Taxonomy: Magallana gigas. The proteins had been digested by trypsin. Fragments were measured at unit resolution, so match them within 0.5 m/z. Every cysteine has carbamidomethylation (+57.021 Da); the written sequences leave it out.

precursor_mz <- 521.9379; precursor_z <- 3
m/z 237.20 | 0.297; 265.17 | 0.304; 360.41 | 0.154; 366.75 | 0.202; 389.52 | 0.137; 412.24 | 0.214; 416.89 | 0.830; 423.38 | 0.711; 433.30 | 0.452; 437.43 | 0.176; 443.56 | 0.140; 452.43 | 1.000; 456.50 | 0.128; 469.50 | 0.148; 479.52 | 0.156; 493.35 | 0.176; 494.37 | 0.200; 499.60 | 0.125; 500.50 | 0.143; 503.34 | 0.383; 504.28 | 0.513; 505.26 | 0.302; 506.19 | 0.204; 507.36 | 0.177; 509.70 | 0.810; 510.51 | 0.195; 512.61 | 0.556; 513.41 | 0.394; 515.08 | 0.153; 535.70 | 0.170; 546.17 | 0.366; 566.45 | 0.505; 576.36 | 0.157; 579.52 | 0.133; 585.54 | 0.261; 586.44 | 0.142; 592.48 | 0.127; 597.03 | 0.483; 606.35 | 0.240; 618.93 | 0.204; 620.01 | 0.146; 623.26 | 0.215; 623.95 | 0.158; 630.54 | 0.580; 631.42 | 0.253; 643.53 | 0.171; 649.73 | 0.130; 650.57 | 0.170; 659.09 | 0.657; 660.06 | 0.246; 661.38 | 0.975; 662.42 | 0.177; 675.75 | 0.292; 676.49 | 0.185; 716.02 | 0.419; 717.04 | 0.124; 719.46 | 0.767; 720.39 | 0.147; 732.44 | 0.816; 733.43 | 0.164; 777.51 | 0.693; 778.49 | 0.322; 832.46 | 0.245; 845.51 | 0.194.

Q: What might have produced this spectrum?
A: NKYEAIIADLEER (99%)

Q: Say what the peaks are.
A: b8 2+ = 452.43, y5 = 661.38, b7 2+ = 416.89, y6 = 732.44, b9 2+ = 509.70, b6 = 719.46, y7 2+ = 423.38, b10 2+ = 566.45, y3 = 433.30, b7 = 832.46, b5 = 606.35, y6 2+ = 366.75, y7 = 845.51, y5 isotope = 662.42, y6 isotope = 733.43, b6 2+ = 360.41, b6 isotope = 720.39